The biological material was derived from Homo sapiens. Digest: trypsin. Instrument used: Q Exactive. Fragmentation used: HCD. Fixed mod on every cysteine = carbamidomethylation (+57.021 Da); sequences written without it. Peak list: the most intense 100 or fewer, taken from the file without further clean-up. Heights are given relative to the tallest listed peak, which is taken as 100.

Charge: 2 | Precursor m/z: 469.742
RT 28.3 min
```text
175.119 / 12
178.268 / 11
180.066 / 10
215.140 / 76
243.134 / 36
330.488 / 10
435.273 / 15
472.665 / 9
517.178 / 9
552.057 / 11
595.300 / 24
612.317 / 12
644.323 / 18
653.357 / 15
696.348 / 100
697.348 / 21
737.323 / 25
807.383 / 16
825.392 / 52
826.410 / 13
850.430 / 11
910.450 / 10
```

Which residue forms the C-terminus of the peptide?
R (arginine).

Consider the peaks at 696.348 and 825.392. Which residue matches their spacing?
The step is 129.044; glutamate (E) has residue mass 129.043 and matches it.

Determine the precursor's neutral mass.
In daltons, 937.469, from (m/z − 1.00728) × 2.

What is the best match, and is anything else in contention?
LETCFLR
Estimated confidence: very strong, 99%

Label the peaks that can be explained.
175.119 is y1; 215.140 is a2; 243.134 is b2; 435.273 is y3; 595.300 is y4; 696.348 is y5; 697.348 is y5 13C; 807.383 is y6-H2O; 825.392 is y6